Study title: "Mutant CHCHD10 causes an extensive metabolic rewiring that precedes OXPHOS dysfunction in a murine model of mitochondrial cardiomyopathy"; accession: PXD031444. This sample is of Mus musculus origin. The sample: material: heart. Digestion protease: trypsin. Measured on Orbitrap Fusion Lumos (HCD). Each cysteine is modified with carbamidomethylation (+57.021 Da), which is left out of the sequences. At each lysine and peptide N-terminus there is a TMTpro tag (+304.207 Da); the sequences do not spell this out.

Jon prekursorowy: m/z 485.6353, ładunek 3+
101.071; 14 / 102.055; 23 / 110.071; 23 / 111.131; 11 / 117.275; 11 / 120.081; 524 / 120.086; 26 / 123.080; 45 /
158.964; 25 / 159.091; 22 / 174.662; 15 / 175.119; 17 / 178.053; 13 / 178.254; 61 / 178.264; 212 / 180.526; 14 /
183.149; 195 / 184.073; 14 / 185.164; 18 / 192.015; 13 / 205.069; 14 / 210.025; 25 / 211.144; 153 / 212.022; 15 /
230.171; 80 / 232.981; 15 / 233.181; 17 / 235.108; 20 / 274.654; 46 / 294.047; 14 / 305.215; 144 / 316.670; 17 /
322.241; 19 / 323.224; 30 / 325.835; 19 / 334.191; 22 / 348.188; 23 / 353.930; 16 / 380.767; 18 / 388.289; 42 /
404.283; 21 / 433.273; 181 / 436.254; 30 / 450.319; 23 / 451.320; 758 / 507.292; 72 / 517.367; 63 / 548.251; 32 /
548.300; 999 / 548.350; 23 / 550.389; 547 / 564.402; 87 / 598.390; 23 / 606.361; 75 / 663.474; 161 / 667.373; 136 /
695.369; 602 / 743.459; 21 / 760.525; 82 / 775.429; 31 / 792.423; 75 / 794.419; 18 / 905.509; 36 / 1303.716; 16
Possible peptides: {"QDFPLVK": "99%"}
Modifications: only the fixed ones; Formula: C56[13C]14H113N11[15N]4O17; Theoretical neutral mass: 1453.8790 Da; Bond coverage: 6 of 6; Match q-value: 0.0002; Species: Mus musculus; Precursor neutral mass: 1453.884 Da; Order not fixed by the main ion series: none
Peak identities: b2+ (548.300), y1+ (451.320), b3+ (695.369), y2+ (550.389), imm. F (120.081), PL-CO internal (183.149), b1+ (433.273), y3+ (663.474), PL internal (211.144), whole tag (305.215), a3+ (667.373), y4+ (760.525), b4+ (792.423), b5+ (905.509), y4++ (380.767), imm. Q (101.071)